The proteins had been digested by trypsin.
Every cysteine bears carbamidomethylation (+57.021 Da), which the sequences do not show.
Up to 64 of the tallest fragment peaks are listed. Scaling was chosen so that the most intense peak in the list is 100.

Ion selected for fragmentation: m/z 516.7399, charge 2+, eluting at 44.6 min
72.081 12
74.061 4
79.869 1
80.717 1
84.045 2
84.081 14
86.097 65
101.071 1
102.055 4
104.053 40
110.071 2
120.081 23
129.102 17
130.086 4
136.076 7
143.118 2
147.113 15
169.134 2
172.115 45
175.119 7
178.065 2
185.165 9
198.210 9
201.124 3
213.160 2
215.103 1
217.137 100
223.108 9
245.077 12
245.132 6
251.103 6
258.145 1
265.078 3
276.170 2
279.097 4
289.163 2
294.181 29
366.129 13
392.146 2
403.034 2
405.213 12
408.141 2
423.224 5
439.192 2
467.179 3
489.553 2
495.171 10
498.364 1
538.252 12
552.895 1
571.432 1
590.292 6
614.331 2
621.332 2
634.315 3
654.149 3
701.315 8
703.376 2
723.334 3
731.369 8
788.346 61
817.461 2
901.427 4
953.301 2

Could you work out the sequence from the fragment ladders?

The neutral mass of the precursor (m/z 516.7399, 2+) is 1031.465 Da.

Here is the y series, read from the C-terminus and starting from water plus a proton (19.018):
y1 147.113: +128.095 = K
y2 294.181: +147.068 = F
y3 423.224: +129.043 = E
y4 538.252: +115.028 = D
y5 701.315: +163.063 = Y
y6 788.346: +87.031 = S
y7 901.427: +113.081 = L/I
Remainder from the last y ion to MH+: 131.05 = M

Sequence matched: MISYDEFK (theoretical mass 1031.463 Da). The steps do not tell L from I, so the letters chosen there are not shown by the ladders.

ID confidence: 0.99
Labelled peaks: 147.11 = y1, 294.18 = y2, 423.22 = y3, 538.25 = y4, 701.32 = y5, 788.35 = y6, 901.43 = y7, 245.13 = b2, 129.10 = y1-H2O, 130.09 = y1-NH3, 276.17 = y2-H2O, 405.21 = y3-H2O, 217.14 = a2, 201.12 = IS internal, 223.11 = SY-CO internal, 245.08 = DE internal, 251.10 = SY internal, 279.10 = YD internal, 366.13 = SYD internal, 392.15 = DEF internal, 408.14 = YDE internal, 495.17 = SYDE internal, 84.05 = imm E-H2O, 84.08 = imm K-NH3, 86.10 = imm L/I, 102.06 = imm E, 104.05 = imm M, 120.08 = imm F, 136.08 = imm Y